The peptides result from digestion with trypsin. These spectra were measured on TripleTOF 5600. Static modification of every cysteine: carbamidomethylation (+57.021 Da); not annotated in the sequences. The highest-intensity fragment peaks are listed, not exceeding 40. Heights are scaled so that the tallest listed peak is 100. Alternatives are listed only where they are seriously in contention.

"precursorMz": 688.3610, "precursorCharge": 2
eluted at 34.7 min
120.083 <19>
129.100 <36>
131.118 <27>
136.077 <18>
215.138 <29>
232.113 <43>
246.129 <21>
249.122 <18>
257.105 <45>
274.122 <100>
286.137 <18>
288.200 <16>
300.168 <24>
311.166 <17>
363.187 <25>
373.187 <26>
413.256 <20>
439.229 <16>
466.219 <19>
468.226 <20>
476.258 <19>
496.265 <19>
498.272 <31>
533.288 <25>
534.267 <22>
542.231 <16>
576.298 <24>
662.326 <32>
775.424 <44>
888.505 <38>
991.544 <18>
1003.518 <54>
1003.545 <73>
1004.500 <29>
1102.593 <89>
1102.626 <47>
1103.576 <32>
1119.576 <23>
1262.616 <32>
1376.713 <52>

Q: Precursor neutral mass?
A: Taking the proton mass 1.00728 off the m/z and then multiplying by 2 gives 1374.707 Da.

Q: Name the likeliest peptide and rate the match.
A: ICVDLLEGLTDK
Match confidence: 99%
Close rivals: nothing close

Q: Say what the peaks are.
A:
* 363.187 = y3
* 533.288 = y5
* 662.326 = y6
* 775.424 = y7
* 888.505 = y8
* 1003.518 = y9
* 1102.593 = y10
* 1262.616 = y11
* 274.122 = b2
* 373.187 = b3
* 129.100 = y1-H2O
* 246.129 = a2

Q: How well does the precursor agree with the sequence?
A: The calculated m/z comes out at 688.3605, for an error of +0.7 ppm.

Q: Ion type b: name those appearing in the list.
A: b2 and b3.

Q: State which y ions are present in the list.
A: y3, y5, y6, y7, y8, y9, y10 and y11.

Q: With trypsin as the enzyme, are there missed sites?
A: Zero missed sites.